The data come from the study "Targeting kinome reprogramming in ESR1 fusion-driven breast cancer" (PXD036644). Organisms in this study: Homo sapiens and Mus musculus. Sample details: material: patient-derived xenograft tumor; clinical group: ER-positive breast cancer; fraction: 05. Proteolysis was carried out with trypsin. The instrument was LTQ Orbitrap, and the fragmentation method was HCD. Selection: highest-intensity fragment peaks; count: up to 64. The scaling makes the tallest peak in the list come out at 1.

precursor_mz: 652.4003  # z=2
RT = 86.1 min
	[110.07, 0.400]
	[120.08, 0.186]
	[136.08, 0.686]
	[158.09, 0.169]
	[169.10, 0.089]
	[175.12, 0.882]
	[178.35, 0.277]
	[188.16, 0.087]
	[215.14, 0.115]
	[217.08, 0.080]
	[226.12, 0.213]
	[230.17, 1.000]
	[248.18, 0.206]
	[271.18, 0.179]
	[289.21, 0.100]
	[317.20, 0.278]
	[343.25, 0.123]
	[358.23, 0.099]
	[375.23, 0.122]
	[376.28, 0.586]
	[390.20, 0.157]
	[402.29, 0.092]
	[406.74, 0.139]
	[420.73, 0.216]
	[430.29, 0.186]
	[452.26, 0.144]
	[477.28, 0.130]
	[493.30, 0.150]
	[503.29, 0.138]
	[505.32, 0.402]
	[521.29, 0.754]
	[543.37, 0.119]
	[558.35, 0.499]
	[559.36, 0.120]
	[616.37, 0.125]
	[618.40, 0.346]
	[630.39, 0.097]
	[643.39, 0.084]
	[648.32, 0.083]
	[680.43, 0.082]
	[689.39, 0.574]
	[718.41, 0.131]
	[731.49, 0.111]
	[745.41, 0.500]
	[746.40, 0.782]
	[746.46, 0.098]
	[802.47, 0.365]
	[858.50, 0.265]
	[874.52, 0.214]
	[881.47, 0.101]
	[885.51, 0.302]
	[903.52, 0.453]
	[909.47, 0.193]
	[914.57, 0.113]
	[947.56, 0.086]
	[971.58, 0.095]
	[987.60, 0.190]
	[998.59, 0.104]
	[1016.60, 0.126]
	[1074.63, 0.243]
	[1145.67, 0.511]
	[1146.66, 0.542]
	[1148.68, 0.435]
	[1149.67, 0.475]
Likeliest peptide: [+229.1629]-SIQMLTLLR
Match confidence: 99%
Share of listed intensity explained: 35%; Bonds covered: 8 of 8; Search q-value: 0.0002; Observed mass: 1302.786 Da; Order not shown by the fragments: none
Fragment assignments:
	[110.07, 0.400] ?
	[120.08, 0.186] ?
	[136.08, 0.686] ?
	[158.09, 0.169] y1-NH3
	[169.10, 0.089] ?
	[175.12, 0.882] y1
	[178.35, 0.277] ?
	[188.16, 0.087] ?
	[215.14, 0.115] ?
	[217.08, 0.080] ?
	[226.12, 0.213] ?
	[230.17, 1.000] whole tag
	[248.18, 0.206] ?
	[271.18, 0.179] y2-NH3
	[289.21, 0.100] a1
	[317.20, 0.278] b1
	[343.25, 0.123] ?
	[358.23, 0.099] ?
	[375.23, 0.122] ?
	[376.28, 0.586] ?
	[390.20, 0.157] ?
	[402.29, 0.092] a2
	[406.74, 0.139] ?
	[420.73, 0.216] ?
	[430.29, 0.186] b2
	[452.26, 0.144] ?
	[477.28, 0.130] ?
	[493.30, 0.150] ?
	[503.29, 0.138] ?
	[505.32, 0.402] ?
	[521.29, 0.754] ?
	[543.37, 0.119] ?
	[558.35, 0.499] b3
	[559.36, 0.120] ?
	[616.37, 0.125] ?
	[618.40, 0.346] ?
	[630.39, 0.097] ?
	[643.39, 0.084] p-H2O 2+
	[648.32, 0.083] ?
	[680.43, 0.082] ?
	[689.39, 0.574] b4
	[718.41, 0.131] ?
	[731.49, 0.111] ?
	[745.41, 0.500] ?
	[746.40, 0.782] ?
	[746.46, 0.098] y6
	[802.47, 0.365] b5
	[858.50, 0.265] ?
	[874.52, 0.214] y7
	[881.47, 0.101] ?
	[885.51, 0.302] b6-H2O
	[903.52, 0.453] b6
	[909.47, 0.193] ?
	[914.57, 0.113] ?
	[947.56, 0.086] ?
	[971.58, 0.095] ?
	[987.60, 0.190] y8
	[998.59, 0.104] b7-H2O
	[1016.60, 0.126] b7
	[1074.63, 0.243] ?
	[1145.67, 0.511] ?
	[1146.66, 0.542] ?
	[1148.68, 0.435] ?
	[1149.67, 0.475] ?